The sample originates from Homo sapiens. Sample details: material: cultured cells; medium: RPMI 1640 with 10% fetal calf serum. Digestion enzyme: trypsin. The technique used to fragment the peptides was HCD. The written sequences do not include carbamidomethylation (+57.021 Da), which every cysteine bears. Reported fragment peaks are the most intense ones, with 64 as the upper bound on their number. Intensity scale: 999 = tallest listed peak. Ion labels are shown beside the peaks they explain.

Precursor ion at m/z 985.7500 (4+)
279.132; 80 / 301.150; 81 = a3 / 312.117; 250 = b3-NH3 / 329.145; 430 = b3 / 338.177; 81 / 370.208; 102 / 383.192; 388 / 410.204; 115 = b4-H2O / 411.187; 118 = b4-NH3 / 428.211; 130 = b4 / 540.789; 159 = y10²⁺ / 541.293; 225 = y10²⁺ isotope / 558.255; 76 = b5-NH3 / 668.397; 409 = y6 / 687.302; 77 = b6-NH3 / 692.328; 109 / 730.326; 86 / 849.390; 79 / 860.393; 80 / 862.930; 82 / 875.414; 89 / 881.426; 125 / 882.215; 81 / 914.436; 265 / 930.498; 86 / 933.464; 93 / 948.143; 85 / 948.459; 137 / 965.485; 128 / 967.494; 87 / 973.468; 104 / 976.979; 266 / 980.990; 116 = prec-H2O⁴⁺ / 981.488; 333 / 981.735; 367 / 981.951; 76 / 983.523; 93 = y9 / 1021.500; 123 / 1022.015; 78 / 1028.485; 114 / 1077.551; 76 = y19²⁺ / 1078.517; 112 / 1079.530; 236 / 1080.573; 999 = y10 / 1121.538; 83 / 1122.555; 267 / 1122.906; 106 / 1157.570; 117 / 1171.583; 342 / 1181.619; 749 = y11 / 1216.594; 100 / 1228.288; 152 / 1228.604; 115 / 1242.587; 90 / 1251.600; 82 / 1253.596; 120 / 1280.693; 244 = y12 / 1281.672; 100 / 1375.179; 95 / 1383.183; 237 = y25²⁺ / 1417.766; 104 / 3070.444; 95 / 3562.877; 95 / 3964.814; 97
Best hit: QEAVFENLDKPGETQVISYEMLHVTPPMSPPDVLK as its M+1 isotope
Posterior probability: 0.85
Runners-up: other 0.15
Modified residues: none
Bond coverage: 9 of 34
From protein: Sulfide:quinone oxidoreductase, mitochondrial (SQOR, Q9Y6N5)
Measured neutral mass: 3938.971 Da (M+1 peak)